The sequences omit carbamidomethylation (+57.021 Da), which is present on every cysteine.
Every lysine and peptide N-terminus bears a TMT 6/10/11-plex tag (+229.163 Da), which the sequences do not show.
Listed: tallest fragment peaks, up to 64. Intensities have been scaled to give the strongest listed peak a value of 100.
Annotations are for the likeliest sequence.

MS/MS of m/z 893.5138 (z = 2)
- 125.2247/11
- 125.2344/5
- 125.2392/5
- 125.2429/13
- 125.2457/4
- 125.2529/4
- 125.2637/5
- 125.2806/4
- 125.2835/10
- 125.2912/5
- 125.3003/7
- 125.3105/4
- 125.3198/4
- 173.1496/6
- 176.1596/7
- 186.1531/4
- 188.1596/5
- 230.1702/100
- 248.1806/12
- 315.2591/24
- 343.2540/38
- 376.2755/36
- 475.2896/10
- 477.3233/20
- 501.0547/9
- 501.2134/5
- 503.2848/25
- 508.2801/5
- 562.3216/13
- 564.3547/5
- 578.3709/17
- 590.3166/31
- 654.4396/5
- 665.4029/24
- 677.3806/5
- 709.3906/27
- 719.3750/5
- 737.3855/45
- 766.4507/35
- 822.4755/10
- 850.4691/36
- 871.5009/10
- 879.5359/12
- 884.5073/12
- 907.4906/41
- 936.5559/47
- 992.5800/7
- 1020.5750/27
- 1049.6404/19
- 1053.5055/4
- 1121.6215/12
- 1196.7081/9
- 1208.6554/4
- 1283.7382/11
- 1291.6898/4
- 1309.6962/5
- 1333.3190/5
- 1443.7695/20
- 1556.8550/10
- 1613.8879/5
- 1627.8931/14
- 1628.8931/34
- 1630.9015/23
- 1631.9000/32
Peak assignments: {"230.1702": "tag ion", "936.5559": "y7+", "737.3855": "b4+", "907.4906": "b6+", "343.2540": "b1+", "850.4691": "b5+", "376.2755": "y1+", "766.4507": "y5+", "590.3166": "b3+", "1020.5750": "b7+", "709.3906": "a4+", "503.2848": "b2+", "315.2591": "a1+", "665.4029": "y4+", "477.3233": "y2+", "1443.7695": "y11+", "1049.6404": "y8+", "578.3709": "y3+", "562.3216": "a3+", "879.5359": "y6+", "1121.6215": "b8+", "884.5073": "prec-H2O++", "1283.7382": "y10+", "475.2896": "a2+", "822.4755": "a5+", "1196.7081": "y9+", "992.5800": "a7+", "719.3750": "b4-H2O+", "1309.6962": "b10+", "1208.6554": "b9+", "1291.6898": "b10-H2O+"}
Peptide call: LCSFLGLTSTTK [0.99]
Molecular formula: C74[13C]8H138N16[15N]2O23S | Error: +1.0 ppm | Share of listed intensity explained: 72% | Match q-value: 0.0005 | Measured neutral mass: 1785.013 Da | Stretches of unproven order: none

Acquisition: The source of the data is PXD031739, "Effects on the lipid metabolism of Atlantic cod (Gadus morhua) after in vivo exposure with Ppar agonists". Sampled organism(s): Gadus morhua. The digestion used trypsin. For these measurements the instrument was Q Exactive and fragmentation was done by HCD.